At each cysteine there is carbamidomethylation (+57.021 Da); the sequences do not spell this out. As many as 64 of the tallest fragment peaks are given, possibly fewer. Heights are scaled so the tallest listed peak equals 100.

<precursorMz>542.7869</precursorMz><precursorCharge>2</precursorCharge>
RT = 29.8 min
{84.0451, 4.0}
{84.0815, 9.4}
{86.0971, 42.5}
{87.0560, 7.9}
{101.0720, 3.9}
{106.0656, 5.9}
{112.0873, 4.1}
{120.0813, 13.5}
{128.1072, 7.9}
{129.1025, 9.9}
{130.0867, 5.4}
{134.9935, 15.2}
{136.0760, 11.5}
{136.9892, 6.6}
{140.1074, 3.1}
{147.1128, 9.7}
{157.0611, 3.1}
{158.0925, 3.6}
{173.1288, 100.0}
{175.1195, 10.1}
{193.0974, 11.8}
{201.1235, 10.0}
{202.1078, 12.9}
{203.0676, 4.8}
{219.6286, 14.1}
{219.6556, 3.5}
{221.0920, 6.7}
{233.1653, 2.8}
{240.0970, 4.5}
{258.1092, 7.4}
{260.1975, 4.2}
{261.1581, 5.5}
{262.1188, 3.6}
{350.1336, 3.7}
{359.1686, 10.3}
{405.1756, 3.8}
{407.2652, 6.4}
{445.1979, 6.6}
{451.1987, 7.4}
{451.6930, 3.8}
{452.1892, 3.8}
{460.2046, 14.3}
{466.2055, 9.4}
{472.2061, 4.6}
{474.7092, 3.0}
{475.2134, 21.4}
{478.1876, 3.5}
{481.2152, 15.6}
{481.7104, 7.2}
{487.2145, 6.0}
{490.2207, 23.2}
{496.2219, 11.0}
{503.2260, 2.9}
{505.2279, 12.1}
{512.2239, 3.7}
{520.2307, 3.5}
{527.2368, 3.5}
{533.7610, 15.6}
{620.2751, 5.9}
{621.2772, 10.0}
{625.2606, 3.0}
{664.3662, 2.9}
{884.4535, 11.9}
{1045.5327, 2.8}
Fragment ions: 147.11 -> y1 +K, 260.20 -> y2 +L, 407.27 -> y3 +F, 664.37 -> y5 +EQ, 884.45 -> y7 +GY, 201.12 -> b2 +SI, 129.10 -> y1-H2O, 130.09 -> y1-NH3, 173.13 -> a2, 350.13 -> internal GYE, 405.18 -> internal EQF, 84.05 -> immonium E-H2O, 84.08 -> immonium K-NH3, 86.10 -> immonium L/I, 101.07 -> immonium Q, 120.08 -> immonium F, 136.08 -> immonium Y
Matches:
- SIGYEQFLK: 70%
Observed mass: 1083.559 Da

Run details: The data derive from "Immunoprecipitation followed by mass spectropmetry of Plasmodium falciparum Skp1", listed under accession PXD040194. The sample was sourced from Plasmodium falciparum 3D7. The study characterises Cullin-RING E3 ubiquitin ligases of the malaria parasite Plasmodium falciparum. The protein sample was treated with trypsin for digestion. MS2 spectra: HCD, acquired on Q Exactive HF.